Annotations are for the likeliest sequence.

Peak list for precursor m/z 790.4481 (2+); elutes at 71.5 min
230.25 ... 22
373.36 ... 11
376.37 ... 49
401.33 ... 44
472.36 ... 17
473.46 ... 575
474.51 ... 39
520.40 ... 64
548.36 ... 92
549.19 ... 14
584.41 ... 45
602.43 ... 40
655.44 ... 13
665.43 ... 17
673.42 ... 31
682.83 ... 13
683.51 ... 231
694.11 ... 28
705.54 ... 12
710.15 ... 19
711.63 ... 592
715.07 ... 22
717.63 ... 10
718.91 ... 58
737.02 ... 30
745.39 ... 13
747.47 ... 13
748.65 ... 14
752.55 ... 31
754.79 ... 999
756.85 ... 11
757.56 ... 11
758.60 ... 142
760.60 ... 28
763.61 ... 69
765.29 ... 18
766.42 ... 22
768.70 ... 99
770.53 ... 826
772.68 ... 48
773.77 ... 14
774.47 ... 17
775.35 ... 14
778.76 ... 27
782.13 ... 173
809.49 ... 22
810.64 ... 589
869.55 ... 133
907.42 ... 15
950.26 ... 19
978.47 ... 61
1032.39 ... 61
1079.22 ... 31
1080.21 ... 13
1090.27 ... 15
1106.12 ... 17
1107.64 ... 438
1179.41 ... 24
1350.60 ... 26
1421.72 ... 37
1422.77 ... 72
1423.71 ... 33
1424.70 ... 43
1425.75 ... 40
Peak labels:
373.36 a2
376.37 y1
401.33 b2
473.46 y2
474.51 y2 13C
520.40 a3
548.36 b3
549.19 b3 13C
584.41 y3-H2O
602.43 y3
673.42 y4
683.51 a4
711.63 b4
752.55 y5-H2O
770.53 y5
810.64 b5
869.55 y6
978.47 b7
1107.64 b8
Ranked matches:
1. (+229.16)-GNFYVPAEPK(+229.16) (confidence 99%)
Modified residues: a TMT 6/10/11-plex tag on the N-terminus and a TMT 6/10/11-plex tag on K10
Formula: C69[13C]8H116N14[15N]2O19
Monoisotopic mass: 1578.8812 Da
Share of listed intensity explained: 61%
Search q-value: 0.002
Source protein: Large ribosomal subunit protein uL30 (RPL7, P18124)
Residues: 79-88
Neutral mass: 1578.882 Da

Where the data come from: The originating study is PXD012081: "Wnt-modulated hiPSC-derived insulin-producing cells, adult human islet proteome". Sample: Homo sapiens. Conditions of this sample: run type: fraction series; material: hiPSC-derived pancreatic endocrine cells and adult pancreatic islets (mixed in TMT pool); extract: basic pH reversed-phase peptide fraction. The protease used was trypsin. Tandem mass spectra were obtained on Orbitrap Fusion by means of CID fragmentation. Fragment tolerance: 0.5 m/z.